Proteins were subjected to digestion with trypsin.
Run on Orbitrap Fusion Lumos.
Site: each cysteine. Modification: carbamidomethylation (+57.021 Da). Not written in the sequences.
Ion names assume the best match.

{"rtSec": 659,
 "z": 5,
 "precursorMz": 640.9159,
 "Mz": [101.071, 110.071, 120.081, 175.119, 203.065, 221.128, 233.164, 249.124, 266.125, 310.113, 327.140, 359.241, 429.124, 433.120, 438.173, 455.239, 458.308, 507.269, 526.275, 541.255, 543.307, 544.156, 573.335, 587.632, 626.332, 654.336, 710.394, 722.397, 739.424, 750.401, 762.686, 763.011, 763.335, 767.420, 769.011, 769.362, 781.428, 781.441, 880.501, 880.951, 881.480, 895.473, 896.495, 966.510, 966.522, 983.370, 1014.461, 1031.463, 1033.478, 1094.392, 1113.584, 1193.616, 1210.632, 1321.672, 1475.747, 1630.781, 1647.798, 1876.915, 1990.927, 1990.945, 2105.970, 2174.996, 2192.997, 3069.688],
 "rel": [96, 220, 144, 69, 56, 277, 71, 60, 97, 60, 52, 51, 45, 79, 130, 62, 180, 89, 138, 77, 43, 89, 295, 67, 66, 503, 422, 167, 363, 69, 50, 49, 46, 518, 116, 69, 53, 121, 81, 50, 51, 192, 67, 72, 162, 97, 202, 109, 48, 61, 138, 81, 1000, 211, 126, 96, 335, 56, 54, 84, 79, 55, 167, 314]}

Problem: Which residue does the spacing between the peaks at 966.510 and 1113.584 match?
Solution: A gap of 147.074 fits phenylalanine (F), residue mass 147.068.

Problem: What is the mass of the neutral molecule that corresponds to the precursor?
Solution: Neutral mass = 5 × (m/z − 1.00728) = 3199.543 Da.

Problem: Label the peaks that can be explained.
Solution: 175.119 -> y_1 +R | 359.241 -> y_3 +LA | 458.308 -> y_4 +V | 573.335 -> y_5 +D | 710.394 -> y_6 +H | 781.428 -> y_7 +A | 895.473 -> y_8 +N | 966.510 -> y_9 +A | 1113.584 -> y_10 +F | 1475.747 -> y_13 +HQP | 1647.798 -> y_15 +GD | 880.951 -> y_16^2+ +I | 587.632 -> y_16^3+ | 1990.945 -> y_18 +DD | 2105.970 -> y_19 +D | 2192.997 -> y_20 +S | 455.239 -> b_4 | 526.275 -> b_5 +A | 654.336 -> b_6 +Q | 767.420 -> b_7 +L | 880.501 -> b_8 +I | 1210.632 -> b_11 +QSD | 1990.927 -> b_18 | 769.362 -> b_21^3+ +PFA | 1321.672 -> y_12-NH3 | 1630.781 -> y_15-NH3 | 2174.996 -> y_20-H2O | 750.401 -> b_7-NH3 | 233.164 -> a_2 | 739.424 -> a_7 | 203.065 -> SD internal | 266.125 -> HQ internal | 310.113 -> GDH internal | 433.120 -> SDDD internal | 438.173 -> GDHQ internal | 101.071 -> imm Q | 110.071 -> imm H | 120.081 -> imm F

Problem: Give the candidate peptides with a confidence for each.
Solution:
1. LFGHAQLIQSDDDIGDHQPFANAHDVLAR (confident, 99%)

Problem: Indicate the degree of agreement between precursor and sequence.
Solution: The m/z should be 640.9160 in theory, so the error is -0.1 ppm.